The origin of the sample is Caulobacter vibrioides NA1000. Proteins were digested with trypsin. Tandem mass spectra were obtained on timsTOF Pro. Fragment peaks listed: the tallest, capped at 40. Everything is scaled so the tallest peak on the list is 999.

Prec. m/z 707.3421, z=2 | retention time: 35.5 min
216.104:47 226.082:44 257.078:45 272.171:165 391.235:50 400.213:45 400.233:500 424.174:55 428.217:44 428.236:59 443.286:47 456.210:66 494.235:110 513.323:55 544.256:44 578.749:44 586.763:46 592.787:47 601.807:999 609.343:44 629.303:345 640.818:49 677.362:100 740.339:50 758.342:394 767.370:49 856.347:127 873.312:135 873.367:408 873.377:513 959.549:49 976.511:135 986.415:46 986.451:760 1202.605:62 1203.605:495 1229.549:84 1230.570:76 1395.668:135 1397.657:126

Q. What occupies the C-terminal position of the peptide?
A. That is arginine (R).

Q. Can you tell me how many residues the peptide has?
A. Peptide length = 12 residues.

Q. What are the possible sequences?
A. ALGWLDENDQPR, probability 99%

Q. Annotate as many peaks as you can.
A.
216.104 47 ?
226.082 44 ?
257.078 45 ?
272.171 165 y(2)+
391.235 50 ?
400.213 45 ?
400.233 500 y(3)+
424.174 55 ?
428.217 44 ?
428.236 59 ?
443.286 47 ?
456.210 66 ?
494.235 110 ?
513.323 55 ?
544.256 44 ?
578.749 44 ?
586.763 46 y(9)++
592.787 47 ?
601.807 999 ?
609.343 44 ?
629.303 345 y(5)+
640.818 49 ?
677.362 100 ?
740.339 50 y(6)-H2O+
758.342 394 y(6)+
767.370 49 b(7)-H2O+
856.347 127 y(7)-NH3+
873.312 135 ?
873.367 408 y(7)+
873.377 513 ?
959.549 49 ?
976.511 135 ?
986.415 46 ?
986.451 760 y(8)+
1202.605 62 ?
1203.605 495 ?
1229.549 84 y(10)+
1230.570 76 ?
1395.668 135 ?
1397.657 126 ?
Probable second peptide in the scan: LVPEGIEGQTPFK (2+, m/z 707.88): y(3)+ 391.235, y(6)+ 677.362, y(9)+ 976.511, y(11)+ 1202.605